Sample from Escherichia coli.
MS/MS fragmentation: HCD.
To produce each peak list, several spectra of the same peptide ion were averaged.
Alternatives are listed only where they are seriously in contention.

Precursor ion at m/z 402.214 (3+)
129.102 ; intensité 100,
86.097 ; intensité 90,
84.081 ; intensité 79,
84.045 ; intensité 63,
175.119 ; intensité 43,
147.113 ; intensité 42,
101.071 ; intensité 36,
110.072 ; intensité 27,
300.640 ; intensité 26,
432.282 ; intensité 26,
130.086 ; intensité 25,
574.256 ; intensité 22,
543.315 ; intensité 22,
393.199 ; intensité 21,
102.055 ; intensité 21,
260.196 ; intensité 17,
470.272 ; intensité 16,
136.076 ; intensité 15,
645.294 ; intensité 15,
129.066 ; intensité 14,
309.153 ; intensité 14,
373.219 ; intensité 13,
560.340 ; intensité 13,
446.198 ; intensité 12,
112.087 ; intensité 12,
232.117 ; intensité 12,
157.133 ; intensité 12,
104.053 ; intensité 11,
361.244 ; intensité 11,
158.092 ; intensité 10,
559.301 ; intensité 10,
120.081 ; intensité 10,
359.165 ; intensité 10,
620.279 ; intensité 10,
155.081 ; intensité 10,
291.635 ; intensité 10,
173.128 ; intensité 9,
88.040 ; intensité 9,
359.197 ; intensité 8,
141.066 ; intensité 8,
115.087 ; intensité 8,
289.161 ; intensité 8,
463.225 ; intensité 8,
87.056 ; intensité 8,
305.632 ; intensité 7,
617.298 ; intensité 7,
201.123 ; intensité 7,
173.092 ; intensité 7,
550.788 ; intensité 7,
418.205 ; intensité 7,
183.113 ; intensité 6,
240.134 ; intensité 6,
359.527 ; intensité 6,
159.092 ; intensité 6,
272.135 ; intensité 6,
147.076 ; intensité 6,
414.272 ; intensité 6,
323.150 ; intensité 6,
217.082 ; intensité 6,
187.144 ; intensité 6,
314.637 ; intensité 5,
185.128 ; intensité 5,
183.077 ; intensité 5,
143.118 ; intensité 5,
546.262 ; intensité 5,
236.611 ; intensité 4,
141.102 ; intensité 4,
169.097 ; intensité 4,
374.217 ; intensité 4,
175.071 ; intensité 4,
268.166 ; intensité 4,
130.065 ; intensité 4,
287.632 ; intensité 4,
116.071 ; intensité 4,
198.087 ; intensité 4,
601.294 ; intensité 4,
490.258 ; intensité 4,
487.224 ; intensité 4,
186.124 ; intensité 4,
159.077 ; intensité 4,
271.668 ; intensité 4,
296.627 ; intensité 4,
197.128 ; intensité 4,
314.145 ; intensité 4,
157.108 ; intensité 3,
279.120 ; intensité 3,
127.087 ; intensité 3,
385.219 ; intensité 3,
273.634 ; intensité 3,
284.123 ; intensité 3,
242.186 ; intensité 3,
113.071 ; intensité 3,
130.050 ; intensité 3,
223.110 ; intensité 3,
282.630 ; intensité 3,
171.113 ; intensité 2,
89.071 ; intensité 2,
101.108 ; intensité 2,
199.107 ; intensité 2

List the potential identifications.
SSRDQAQATLK
Est. probability: 0.99

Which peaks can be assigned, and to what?
84.045: Q-NH3 immonium, 84.081: K-NH3 immonium, 86.097: L/I immonium, 88.040: D immonium, 101.071: Q immonium, 101.108: K immonium, 112.087: R-NH3 immonium, 129.102: y1-H2O, 130.086: y1-NH3, 147.076: a2, 147.113: y1, 175.071: b2, 242.186: y2-H2O, 260.196: y2, 271.668: y5-H2O++, 279.120: b5-NH3++, 287.632: b5++, 314.145: b3-NH3, 314.637: b6-NH3++, 323.150: b6++, 359.165: internal SRD, 361.244: y3, 414.272: y4-H2O, 418.205: a4, 432.282: y4, 446.198: b4, 487.224: internal SRDQ, 543.315: y5-NH3, 546.262: a5, 550.788: y10-NH3++, 559.301: y10++, 560.340: y5, 574.256: b5, 617.298: a6, 645.294: b6

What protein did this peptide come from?
UPF0194 membrane protein YbhG (ybhG, P75777), residues 153 to 163.

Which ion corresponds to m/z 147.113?
Identity of m/z 147.113: y1 - the last residue (K), charge 1+.